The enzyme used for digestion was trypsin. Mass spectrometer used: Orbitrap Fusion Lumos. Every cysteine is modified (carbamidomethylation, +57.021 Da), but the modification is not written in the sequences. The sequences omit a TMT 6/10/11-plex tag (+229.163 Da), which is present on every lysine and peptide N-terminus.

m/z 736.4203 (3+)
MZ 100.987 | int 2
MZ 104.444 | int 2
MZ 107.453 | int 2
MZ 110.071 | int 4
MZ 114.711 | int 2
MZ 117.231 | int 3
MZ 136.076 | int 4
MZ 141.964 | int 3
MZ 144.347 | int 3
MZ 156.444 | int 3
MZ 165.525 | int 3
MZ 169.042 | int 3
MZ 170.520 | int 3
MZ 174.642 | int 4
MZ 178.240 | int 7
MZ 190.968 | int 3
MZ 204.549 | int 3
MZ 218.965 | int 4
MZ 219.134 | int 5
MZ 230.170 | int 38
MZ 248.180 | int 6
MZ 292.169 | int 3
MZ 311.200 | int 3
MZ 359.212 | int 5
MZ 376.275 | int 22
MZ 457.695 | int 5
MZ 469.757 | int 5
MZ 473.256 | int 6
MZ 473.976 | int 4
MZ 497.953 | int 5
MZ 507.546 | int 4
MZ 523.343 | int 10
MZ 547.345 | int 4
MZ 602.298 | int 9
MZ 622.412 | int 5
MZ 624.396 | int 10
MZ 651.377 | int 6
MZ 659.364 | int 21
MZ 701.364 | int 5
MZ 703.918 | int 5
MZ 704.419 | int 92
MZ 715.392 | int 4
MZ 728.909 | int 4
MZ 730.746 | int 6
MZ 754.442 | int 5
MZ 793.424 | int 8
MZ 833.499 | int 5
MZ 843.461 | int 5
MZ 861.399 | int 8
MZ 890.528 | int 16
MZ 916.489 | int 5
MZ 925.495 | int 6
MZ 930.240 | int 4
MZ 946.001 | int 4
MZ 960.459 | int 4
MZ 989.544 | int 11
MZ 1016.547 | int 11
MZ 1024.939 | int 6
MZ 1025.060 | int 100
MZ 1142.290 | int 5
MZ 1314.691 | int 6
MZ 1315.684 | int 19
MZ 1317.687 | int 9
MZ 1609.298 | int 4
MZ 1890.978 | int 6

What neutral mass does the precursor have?
2206.239 Da, calculated as (m/z − 1.00728) × 3.

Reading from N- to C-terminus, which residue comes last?
Residue: lysine (K).

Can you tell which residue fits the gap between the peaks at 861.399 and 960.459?
A gap of 99.060 fits valine (V), residue mass 99.068.

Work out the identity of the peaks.
230.170: cleaved tag; 376.275: y1+; 659.364: b8++; 890.528: y6+; 624.396: y7++; 523.343: y2+; 602.298: b4+; 793.424: b11++; 861.399: b6+; 473.256: b3+; 730.746: prec-NH3+++; 833.499: y5+; 916.489: b13++; 622.412: y3+; 701.364: b5+; 960.459: b7+

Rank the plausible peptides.
GEGEVCVKGPNVFK
Certainty: very strong, 99%
Runners-up: n/a

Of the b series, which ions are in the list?
b3, b4, b5, b6, b7, b8, b11 and b13.

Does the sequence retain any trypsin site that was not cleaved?
No cut occurred after K8, so the count is 1.

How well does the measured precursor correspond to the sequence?
The calculated m/z comes out at 736.4202, for an error of +0.1 ppm.